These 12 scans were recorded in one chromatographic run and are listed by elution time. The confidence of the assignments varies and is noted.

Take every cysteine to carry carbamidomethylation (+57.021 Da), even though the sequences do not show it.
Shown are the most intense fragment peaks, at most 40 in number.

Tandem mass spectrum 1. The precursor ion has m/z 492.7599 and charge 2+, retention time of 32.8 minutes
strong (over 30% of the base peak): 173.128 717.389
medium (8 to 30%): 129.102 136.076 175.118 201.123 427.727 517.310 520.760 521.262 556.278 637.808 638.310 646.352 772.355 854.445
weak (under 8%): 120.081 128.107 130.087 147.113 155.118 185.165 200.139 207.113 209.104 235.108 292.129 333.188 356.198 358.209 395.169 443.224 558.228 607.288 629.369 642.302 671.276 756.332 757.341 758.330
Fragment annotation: 129.102 y1-18, 772.355 y6, 147.113 y1, 185.165 a2, 130.087 y1-17, 443.224 y7^2, 120.081 imm F
Ranking:
- VLEHDFPK (confidence 90%)
Modifications: none | Molecular formula: C46H69N11O13 | Theoretical neutral mass: 983.5076 Da | Precursor mass error: -2.4 ppm | Protein match: FERM domain-containing protein 4A (FRMD4A, Q9P2Q2) | Neutral mass: 983.505 Da | Residues whose order the peaks leave open: E3-P7
Likely interfering peptide: TVYAGEHAEAIASR (3+, m/z 492.25): 175.118 y1, 201.123 b2, 333.188 y3, 517.310 y5, 646.352 y6, 717.389 y7, 854.445 y8

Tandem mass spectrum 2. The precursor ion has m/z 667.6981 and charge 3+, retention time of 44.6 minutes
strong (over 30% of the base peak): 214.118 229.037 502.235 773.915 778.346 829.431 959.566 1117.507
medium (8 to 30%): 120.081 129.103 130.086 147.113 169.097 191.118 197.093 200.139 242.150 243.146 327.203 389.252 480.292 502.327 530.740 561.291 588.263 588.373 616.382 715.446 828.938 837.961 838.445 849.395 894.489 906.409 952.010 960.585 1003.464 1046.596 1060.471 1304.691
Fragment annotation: 214.118 b2, 829.431 y15-17^2, 773.915 y14^2, 959.566 y8, 894.489 y16^2, 129.103 y1-18, 715.446 y6, 616.382 y5, 480.292 y8^2, 828.938 y15-18^2, 120.081 imm F, 197.093 b2-17, 327.203 b3, 502.327 y4, 389.252 y3, 242.150 internal-IQ, 1046.596 y9, 130.086 y1-17, 147.113 y1, 561.291 b11-18^2, 1304.691 y11, 243.146 internal-NK
Ranking:
- VNIQGGKEESPFVNINKK (confidence 99%)
Modifications: none | Molecular formula: C88H145N25O28 | Theoretical neutral mass: 2000.0691 Da | Precursor mass error: +1.7 ppm | Protein match: Band 4.1-like protein 4B (EPB41L4B, Q9H329) | Neutral mass: 2000.072 Da | Residues whose order the peaks leave open: V1-N2, G5-K7, P11-F12, N16-K17
Likely interfering peptide: AFGGPGAGCISEGR (2+, m/z 668.31): 849.395 y8, 906.409 y9, 1003.464 y10, 1117.507 y12

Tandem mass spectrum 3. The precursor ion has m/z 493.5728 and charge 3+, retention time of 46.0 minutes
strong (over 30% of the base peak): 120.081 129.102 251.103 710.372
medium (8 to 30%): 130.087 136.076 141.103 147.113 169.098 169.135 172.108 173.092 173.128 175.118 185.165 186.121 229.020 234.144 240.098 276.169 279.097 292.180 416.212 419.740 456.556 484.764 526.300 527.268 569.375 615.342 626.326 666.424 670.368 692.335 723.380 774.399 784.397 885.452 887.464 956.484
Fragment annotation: 120.081 imm F, 251.103 a2, 956.484 y9, 136.076 imm Y, 175.118 y1, 885.452 y8, 527.268 y10^2, 279.097 b2, 784.397 y7, 670.368 y6
Ranking:
- DYFPATNSTAVHR (confidence 99%)
Modifications: none | Molecular formula: C65H95N19O21 | Theoretical neutral mass: 1477.6950 Da | Precursor mass error: +1.1 ppm | Protein match: BAI1-associated protein 3 (BAIAP3, O94812) | Neutral mass: 1477.697 Da | Residues whose order the peaks leave open: D1-Y2, S8-H12

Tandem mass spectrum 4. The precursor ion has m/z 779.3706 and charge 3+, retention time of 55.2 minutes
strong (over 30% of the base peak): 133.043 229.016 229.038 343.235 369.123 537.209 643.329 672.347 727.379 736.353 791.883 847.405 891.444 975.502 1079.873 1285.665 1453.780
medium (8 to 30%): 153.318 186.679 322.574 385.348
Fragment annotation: 727.379 y13^2, 975.502 y18^2, 891.444 y16^2, 369.123 b3-18, 643.329 y11^2, 133.043 imm C(cam), 847.405 y15-17^2, 537.209 b5-18, 736.353 y20^3, 343.235 y3, 1285.665 y11, 791.883 y14^2
Ranking:
- EPCPAAQEPAPSEDRNPFPVK (confidence 90%)
Modifications: only the fixed ones | Molecular formula: C101H154N28O34S | Theoretical neutral mass: 2335.0903 Da | Precursor mass error: -0.1 ppm | Protein match: CRACD-like protein (CRACDL, Q6NV74) | Neutral mass: 2335.090 Da | Residues whose order the peaks leave open: P2-C3, P4-A5, A6-Q7, P9-A10, P11-F18, P19-K21

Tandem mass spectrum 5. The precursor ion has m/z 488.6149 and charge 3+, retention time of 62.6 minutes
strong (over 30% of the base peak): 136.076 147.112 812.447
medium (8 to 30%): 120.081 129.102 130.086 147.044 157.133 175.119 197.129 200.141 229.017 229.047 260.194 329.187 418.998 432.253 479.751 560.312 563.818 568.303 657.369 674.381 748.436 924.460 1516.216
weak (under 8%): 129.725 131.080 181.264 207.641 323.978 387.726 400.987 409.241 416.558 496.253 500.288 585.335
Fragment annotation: 657.369 y6, 432.253 y4, 157.133 a2, 175.119 y1, 560.312 y5, 329.187 y6^2
Ranking:
- ALSIHVSVPQSGLR (confidence 90%)
Modifications: none | Molecular formula: C64H110N20O19 | Theoretical neutral mass: 1462.8256 Da | Precursor mass error: -1.9 ppm | Protein match: Striated muscle preferentially expressed protein kinase (SPEG, Q15772) | Neutral mass: 1462.823 Da | Residues whose order the peaks leave open: A1-V8, S11-L13

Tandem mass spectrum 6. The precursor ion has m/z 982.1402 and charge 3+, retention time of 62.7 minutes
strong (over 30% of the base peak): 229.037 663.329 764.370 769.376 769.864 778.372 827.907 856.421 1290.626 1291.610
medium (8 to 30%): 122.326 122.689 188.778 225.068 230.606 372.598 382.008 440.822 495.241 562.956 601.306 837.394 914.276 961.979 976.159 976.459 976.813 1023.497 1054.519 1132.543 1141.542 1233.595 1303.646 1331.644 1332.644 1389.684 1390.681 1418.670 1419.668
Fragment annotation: 1290.626 y14, 769.376 b14-18^2, 856.421 b16^2, 827.907 b15^2, 769.864 b14-17^2, 663.329 y7, 778.372 b14^2, 1419.668 b13+i, 1418.670 b13, 1233.595 y13, 495.241 y5, 1390.681 a13, 1332.644 b12+i, 1303.646 a12, 1389.684 y15, 1331.644 b12, 1132.543 b22-18^2, 1054.519 b20^2, 976.459 precursor-17^3, 837.394 y9, 1141.542 b22^2, 601.306 b5
Ranking:
- RFPEAPSCSVSISHVGPIADSSPASSSSK (confidence 90%)
Modifications: only the fixed ones | Molecular formula: C124H198N36O45S | Theoretical neutral mass: 2943.4032 Da | Precursor mass error: -1.5 ppm | Protein match: PHD finger protein 24 (PHF24, Q9UPV7) | Neutral mass: 2943.399 Da | Residues whose order the peaks leave open: R1-A5, P6-I12, P17-D20, P23-A24, S25-K29

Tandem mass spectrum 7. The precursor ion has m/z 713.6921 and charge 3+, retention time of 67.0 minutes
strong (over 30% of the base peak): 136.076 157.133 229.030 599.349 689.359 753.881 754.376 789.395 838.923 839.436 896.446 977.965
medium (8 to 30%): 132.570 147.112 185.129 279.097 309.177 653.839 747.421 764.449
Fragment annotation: 977.965 y17^2, 789.395 y14^2, 896.446 y16^2, 136.076 imm Y, 838.923 y15^2, 157.133 a2, 754.376 y13^2+i, 753.881 y13^2, 689.359 y12^2, 185.129 b2, 653.839 y11^2, 279.097 internal-YD, 764.449 y7, 747.421 y7-17
Ranking:
- ALYDVAEAEEHFPAPARPR (confidence 90%)
Modifications: none | Molecular formula: C96H143N27O29 | Theoretical neutral mass: 2138.0545 Da | Precursor mass error: -0.0 ppm | Protein match: Metabotropic glutamate receptor 5 (GRM5, P41594) | Neutral mass: 2138.054 Da | Residues whose order the peaks leave open: A1-L2, E9-F12, P13-R19

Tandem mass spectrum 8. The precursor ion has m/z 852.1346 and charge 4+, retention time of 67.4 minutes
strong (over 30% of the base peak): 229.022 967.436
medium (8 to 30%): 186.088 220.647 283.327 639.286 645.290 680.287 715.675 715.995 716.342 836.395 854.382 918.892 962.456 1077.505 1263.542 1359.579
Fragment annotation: 967.436 y17^2, 854.382 y15^2, 1359.579 b12, 645.290 y17^3, 962.456 y8, 918.892 y16^2, 1263.542 y10, 186.088 b2, 680.287 b12^2
Ranking:
- GQGYGFKEEYEALPEGQTASWDTAKEDENR (confidence 60%)
Neutral mass: 3404.509 Da

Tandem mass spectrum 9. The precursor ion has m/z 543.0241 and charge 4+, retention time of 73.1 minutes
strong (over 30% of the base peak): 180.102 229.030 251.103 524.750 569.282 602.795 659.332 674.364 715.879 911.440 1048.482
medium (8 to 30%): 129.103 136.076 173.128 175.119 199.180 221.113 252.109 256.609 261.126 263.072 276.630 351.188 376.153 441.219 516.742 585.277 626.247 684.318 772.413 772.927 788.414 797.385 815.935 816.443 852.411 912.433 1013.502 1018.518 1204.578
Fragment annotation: 524.750 y8^2, 659.332 y11^2, 911.440 y7, 602.795 y10^2, 1048.482 y8, 251.103 internal-YS, 569.282 y4, 715.879 y12^2, 684.318 y5, 797.385 y6, 136.076 imm Y, 816.443 y14^2+i, 175.119 y1, 261.126 b2, 788.414 b7-64, 772.413 y13^2, 252.109 internal-HN, 376.153 b3, 1204.578 y10, 815.935 y14^2, 441.219 y3, 276.630 y4-17^2, 626.247 b5, 852.411 b7, 221.113 y3^2
Ranking:
- IM[Oxidation]DYSLLLGVHNIDQHER (confidence 99%)
Modifications: oxidation on M2 | Molecular formula: C94H149N27O30S | Theoretical neutral mass: 2168.0684 Da | Precursor mass error: -0.5 ppm | Protein match: Phosphatidylinositol 4-phosphate 5-kinase type-1 gamma (PIP5K1C, O60331) | Neutral mass: 2168.067 Da | Residues whose order the peaks leave open: I1-M2, G9-V10, H16-E17

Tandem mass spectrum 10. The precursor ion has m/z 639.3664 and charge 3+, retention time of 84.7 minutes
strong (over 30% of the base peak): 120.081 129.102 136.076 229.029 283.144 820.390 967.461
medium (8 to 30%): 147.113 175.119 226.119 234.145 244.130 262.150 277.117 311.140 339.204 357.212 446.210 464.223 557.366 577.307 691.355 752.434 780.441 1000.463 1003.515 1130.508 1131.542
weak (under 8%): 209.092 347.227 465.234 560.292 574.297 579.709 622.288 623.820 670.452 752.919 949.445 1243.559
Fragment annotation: 129.102 y1-18, 557.366 y5, 780.441 y15^2, 234.145 y2, 226.119 b2-18, 244.130 b2, 339.204 b3-18, 147.113 y1, 357.212 b3, 670.452 y6, 574.297 b11^2, 347.227 y3, 623.820 b12^2
Ranking:
- DKLGPAAEIDHVIPLISK (confidence 90%)
Modifications: none | Molecular formula: C87H146N22O26 | Theoretical neutral mass: 1915.0779 Da | Precursor mass error: -0.3 ppm | Protein match: Kalirin (KALRN, O60229) | Neutral mass: 1915.077 Da | Residues whose order the peaks leave open: D1-K2, G4-H11, P14-L15

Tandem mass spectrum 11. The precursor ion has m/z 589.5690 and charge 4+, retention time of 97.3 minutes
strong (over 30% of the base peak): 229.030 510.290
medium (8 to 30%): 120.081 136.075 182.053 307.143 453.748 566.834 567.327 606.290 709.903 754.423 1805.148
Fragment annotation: 510.290 b10^2, 453.748 b9^2, 566.834 b11^2, 120.081 imm F, 606.290 y5, 307.143 y2, 754.423 b14^2
Ranking:
- RLGANSGLHIIIFDEIDAICK (confidence 90%)
Modifications: only the fixed ones | Molecular formula: C104H171N29O31S | Theoretical neutral mass: 2354.2417 Da | Precursor mass error: +2.2 ppm | Protein match: Vesicle-fusing ATPase (NSF, P46459) | Neutral mass: 2354.247 Da | Residues whose order the peaks leave open: R1-H9, I12-D14, E15-I16, D17-I19, C20-K21

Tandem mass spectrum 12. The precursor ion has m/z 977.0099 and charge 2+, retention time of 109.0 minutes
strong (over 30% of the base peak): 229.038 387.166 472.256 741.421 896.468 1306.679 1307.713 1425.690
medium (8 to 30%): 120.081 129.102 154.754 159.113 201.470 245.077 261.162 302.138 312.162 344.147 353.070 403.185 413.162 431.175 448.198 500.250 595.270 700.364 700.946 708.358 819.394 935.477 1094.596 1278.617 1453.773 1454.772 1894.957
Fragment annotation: 1306.679 y12, 896.468 y8, 387.166 b3, 472.256 a4, 120.081 imm F, 700.364 y6, 1454.772 y13+i, 500.250 b4, 1453.773 y13
Ranking:
- [Gln->pyro-Glu]-QQFIFPDVVPVPETPTR (confidence 90%)
Modifications: cyclisation to pyroglutamate on the N-terminus | Molecular formula: C92H137N21O26 | Theoretical neutral mass: 1952.0044 Da | Precursor mass error: +0.5 ppm | Protein match: Kinase suppressor of Ras 2 (KSR2, Q6VAB6) | Neutral mass: 1952.005 Da | Residues whose order the peaks leave open: Q1-F3, P6-V9, P10-V11, P12-R17

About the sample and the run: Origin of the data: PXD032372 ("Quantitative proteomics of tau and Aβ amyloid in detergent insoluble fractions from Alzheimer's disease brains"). Derived from Homo sapiens. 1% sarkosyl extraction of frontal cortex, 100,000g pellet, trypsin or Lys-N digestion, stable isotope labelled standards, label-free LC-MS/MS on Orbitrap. Recorded for this sample: material: frontal cortex; clinical group: Alzheimer's disease. enzyme=trypsin. MS instrument: Orbitrap Eclipse | fragmentation: HCD.